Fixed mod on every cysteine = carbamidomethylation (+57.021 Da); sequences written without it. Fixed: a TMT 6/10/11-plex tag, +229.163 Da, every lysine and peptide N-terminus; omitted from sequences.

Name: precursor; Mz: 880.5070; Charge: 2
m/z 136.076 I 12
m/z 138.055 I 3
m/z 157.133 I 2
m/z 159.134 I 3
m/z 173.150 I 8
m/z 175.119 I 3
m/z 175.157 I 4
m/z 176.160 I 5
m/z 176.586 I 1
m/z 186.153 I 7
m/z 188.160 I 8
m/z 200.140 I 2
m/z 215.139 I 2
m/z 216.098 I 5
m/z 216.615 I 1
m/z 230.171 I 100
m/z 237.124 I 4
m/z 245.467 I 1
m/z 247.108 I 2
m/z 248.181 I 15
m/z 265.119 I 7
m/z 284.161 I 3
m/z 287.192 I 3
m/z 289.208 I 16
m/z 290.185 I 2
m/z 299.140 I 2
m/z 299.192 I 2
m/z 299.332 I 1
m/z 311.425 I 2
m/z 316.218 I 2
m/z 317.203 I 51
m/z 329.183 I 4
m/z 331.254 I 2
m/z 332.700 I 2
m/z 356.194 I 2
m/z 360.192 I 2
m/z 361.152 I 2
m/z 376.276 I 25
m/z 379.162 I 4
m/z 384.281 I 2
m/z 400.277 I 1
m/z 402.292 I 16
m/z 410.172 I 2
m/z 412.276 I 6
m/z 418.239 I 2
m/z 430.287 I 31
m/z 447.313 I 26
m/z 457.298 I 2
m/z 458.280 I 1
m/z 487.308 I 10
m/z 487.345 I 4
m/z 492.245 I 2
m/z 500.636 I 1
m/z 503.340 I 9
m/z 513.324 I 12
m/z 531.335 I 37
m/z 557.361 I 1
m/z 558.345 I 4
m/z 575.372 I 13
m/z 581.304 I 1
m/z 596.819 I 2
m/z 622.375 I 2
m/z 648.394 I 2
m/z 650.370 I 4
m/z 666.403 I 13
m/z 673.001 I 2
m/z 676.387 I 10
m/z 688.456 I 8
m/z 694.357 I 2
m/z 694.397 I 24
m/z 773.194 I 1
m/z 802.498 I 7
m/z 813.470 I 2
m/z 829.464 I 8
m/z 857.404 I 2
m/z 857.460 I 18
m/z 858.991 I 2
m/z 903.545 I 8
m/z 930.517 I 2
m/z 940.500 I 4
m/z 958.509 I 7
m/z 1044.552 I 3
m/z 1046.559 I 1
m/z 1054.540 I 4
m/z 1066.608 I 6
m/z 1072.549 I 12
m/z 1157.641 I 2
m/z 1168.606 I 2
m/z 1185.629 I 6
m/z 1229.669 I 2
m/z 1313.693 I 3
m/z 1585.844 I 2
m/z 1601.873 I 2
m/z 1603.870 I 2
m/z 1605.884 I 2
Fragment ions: 376.28 -> y1 +K, 447.31 -> y2 +A, 575.37 -> y3 +Q, 688.46 -> y4 +L, 802.50 -> y5 +N, 903.55 -> y6 +T, 1066.61 -> y7 +Y, 1229.67 -> y8 +Y, 317.20 -> b1 +S, 430.29 -> b2 +L, 531.34 -> b3 +T, 694.40 -> b4 +Y, 857.46 -> b5 +Y, 958.51 -> b6 +T, 1072.55 -> b7 +N, 1185.63 -> b8 +L, 1313.69 -> b9 +Q, 557.36 -> y3-H2O, 558.35 -> y3-NH3, 412.28 -> b2-H2O, 513.32 -> b3-H2O, 676.39 -> b4-H2O, 940.50 -> b6-H2O, 1054.54 -> b7-H2O, 1168.61 -> b8-NH3, 289.21 -> a1, 402.29 -> a2, 503.34 -> a3, 666.40 -> a4, 829.46 -> a5, 930.52 -> a6, 1044.55 -> a7, 1157.64 -> a8, 215.14 -> internal LT, 216.10 -> internal TN, 237.12 -> internal TY-CO, 247.11 -> internal TY-H2O, 265.12 -> internal TY, 329.18 -> internal TNL, 356.19 -> internal NLQ, 361.15 -> internal YTN-H2O, 379.16 -> internal YTN, 492.25 -> internal YTNL, 136.08 -> imm Y, 230.17 -> tag ion
Proposed peptide: SLTYYTNLQAK [very high]
Calculated monoisotopic mass: 1758.9922 Da | Mass error: +4.1 ppm

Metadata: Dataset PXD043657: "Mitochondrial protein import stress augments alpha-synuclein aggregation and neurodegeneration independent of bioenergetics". Species of origin: Mus musculus. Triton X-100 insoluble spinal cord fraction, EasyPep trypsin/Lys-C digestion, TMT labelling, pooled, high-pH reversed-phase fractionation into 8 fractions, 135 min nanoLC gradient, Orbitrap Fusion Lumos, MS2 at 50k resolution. Sample conditions: material: spinal cord, Triton X-100 insoluble fraction; extract: 0.5% Triton X-100 insoluble fraction. Digestion was done with trypsin. Mass spectrometer: Orbitrap Fusion Lumos.